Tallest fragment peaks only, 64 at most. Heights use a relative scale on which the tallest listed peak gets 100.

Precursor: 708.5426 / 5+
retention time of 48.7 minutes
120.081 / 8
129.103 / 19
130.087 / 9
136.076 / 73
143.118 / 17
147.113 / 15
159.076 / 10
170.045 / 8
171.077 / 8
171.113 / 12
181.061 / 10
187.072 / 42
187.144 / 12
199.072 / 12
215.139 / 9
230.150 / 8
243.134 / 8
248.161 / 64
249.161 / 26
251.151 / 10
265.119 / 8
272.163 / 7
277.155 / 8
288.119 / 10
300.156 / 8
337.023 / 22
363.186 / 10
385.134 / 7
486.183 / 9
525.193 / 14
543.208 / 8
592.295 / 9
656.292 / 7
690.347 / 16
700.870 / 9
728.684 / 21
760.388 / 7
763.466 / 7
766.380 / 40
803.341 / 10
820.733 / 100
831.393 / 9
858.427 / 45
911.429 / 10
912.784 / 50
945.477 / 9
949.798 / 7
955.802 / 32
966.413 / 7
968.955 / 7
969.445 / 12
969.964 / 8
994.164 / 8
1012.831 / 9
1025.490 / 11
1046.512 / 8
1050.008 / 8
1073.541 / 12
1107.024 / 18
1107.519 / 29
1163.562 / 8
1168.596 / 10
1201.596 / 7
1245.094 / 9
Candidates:
1) ESGETGLEYLYLDSTTRSWRKSEQLMNDTK selected as M+1 (prob. 20%)
2) ESGETGLEYLYLDSTTRSWRKSEQLMN[+0.9840]DTK (prob. 20%)
3) ESGETGLEYLYLDSTTRSWRKSEQ[+0.9840]LMNDTK (prob. 15%)
Observed mass: 3537.677 Da (M+1 peak)
Peaks accounted for (first sequence):
m/z 129.103: y1-H2O+
m/z 130.087: y1-NH3+
m/z 136.076: Y immonium
m/z 147.113: y1+
m/z 199.072: b2-H2O+
m/z 230.150: y2-H2O+
m/z 248.161: y2+
m/z 272.163: internal TGL
m/z 288.119: internal GET
m/z 300.156: internal GLE
m/z 363.186: y3+
m/z 385.134: b4-H2O+
m/z 486.183: b5-H2O+
m/z 543.208: b6-H2O+
m/z 656.292: b7-H2O+
m/z 803.341: b8+
m/z 831.393: y7-H2O+
m/z 966.413: b9+

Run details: Sample organism: Homo sapiens. The protein sample was treated with trypsin for digestion. Fragmentation was carried out by HCD.